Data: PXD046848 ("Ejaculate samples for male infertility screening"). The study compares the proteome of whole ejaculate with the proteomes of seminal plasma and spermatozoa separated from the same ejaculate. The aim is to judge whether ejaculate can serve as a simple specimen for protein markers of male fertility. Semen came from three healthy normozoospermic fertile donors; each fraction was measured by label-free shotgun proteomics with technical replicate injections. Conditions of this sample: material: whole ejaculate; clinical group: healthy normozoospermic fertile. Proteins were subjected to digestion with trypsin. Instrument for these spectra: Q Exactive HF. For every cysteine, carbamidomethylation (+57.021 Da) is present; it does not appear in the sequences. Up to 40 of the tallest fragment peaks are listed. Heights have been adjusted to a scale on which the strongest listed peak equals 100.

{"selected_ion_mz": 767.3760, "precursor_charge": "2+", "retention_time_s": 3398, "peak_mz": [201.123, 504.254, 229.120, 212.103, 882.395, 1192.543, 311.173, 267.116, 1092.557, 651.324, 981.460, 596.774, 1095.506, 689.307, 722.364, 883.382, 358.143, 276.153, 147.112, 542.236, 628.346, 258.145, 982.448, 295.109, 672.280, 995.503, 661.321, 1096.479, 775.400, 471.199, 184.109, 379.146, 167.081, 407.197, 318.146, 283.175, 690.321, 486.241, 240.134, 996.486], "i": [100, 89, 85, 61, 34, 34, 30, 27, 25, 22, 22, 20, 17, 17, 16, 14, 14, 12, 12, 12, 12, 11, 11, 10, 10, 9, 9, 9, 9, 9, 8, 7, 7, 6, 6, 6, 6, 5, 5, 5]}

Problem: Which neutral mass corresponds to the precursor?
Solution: Applying (m/z − 1.00728) × 2 yields 1532.737 Da.

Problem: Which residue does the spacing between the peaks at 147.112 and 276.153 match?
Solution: Gap of 129.041 observed, consistent with residue mass 129.043 for glutamate (E).

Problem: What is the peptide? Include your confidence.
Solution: DLLPNVCAFPMEK
Posterior probability: 0.99
Competing matches: n/a

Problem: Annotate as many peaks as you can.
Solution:
mz,ion
147.112,y1
184.109,internal PN-CO
201.123,a2
212.103,internal PN
229.120,b2
258.145,y2-H2O
276.153,y2
311.173,internal PNV
358.143,internal PME
379.146,internal CAF
407.197,y3
486.241,y4-H2O
504.254,y4
596.774,y10++
651.324,y5
722.364,y6
882.395,y7
981.460,y8
1095.506,y9
1192.543,y10

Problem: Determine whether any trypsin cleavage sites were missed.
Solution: Zero missed sites.

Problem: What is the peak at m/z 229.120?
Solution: m/z 229.120 is assigned as b2, that is, the first 2 residues (DL), charge 1+.